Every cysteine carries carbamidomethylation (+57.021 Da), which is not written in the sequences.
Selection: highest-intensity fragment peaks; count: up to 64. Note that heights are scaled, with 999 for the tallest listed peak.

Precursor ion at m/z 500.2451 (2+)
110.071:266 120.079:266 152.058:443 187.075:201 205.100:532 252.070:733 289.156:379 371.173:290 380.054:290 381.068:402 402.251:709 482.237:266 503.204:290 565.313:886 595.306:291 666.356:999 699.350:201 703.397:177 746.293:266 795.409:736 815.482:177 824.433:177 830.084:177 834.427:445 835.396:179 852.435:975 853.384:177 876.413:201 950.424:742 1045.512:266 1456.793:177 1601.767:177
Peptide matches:
* FGETYINR 0.90
Chemical formula: C45H66N12O14 | Precursor error: -6.5 ppm | Share of listed intensity explained: 47% | Cleavages seen: 5 of 7 | From protein: Lactaldehyde dehydrogenase (aldA, P25553) | Residues: 432-439 | Species: Escherichia coli | Order taken from the database: I6-R8
Peak labels: 120.079 = imm. F, 187.075 = int GE, 205.100 = b2, 402.251 = y3, 565.313 = y4, 666.356 = y5, 795.409 = y6, 834.427 = y7-H2O, 835.396 = y7-NH3, 852.435 = y7

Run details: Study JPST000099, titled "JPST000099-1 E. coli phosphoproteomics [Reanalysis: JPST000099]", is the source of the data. The specimen is from Escherichia coli. Sample conditions: extract: phosphopeptide enrichment. Digestion: trypsin. For these measurements the instrument was TripleTOF 5600.